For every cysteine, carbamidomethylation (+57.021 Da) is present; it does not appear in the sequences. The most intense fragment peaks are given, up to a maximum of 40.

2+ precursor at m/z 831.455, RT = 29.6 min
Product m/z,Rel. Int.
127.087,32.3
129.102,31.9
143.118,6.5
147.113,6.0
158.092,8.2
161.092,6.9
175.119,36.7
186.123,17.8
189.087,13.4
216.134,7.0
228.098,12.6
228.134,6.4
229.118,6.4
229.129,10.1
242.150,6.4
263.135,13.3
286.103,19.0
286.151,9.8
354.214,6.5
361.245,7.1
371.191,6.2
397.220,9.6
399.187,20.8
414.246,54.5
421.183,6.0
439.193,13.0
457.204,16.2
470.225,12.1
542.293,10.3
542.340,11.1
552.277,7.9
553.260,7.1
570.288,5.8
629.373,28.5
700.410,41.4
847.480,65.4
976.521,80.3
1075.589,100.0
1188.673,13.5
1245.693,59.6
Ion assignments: 175.119 -> y1 +R | 414.246 -> y4 +PAA | 542.340 -> y5 +K | 629.373 -> y6 +S | 700.410 -> y7 +A | 847.480 -> y8 +F | 976.521 -> y9 +E | 1075.589 -> y10 +V | 1188.673 -> y11 +I | 1245.693 -> y12 +G | 158.092 -> y1-NH3 | 229.129 -> y2-NH3 | 397.220 -> y4-NH3 | 457.204 -> b5-NH3 | 570.288 -> b6-NH3 | 552.277 -> b11-NH3++ | 186.123 -> internal-GK | 216.134 -> internal-SK | 229.118 -> internal-VE
Likeliest peptide: (carb)-STGKGIVEFASKPAAR, very high
Modified residues: carbamylation on the N-terminus
Chemical formula: C72H120N22O23
Calculated mass: 1660.8897 Da
Backbone bonds with an ion: 10 of 15
Protein: Splicing factor, proline- and glutamine-rich (SFPQ, P23246)
Precursor neutral mass: 1660.895 Da
Stretches of unproven order: S1-K4, P13-A15

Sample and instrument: Biological source: Homo sapiens. Experimental condition: clinical group: histologically normal; time: adult; material: CD4+ T cells; extract: SDS-PAGE gel protein fractionation; method: gel fractionation, LTQ Orbitrap Velos; fraction: 34. Digest: trypsin. Fragmentation by HCD.